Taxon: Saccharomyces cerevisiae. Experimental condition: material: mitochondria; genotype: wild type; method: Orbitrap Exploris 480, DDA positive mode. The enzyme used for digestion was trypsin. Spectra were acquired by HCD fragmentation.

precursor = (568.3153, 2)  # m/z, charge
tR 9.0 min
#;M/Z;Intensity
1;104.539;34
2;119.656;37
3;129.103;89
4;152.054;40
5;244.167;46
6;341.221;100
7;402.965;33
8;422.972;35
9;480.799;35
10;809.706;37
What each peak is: 244.167 y2, 341.221 y3, 129.103 y1-H2O
Candidate: KGYVTM[Oxidation]VPPK - tentative
Observed mass: 1134.616 Da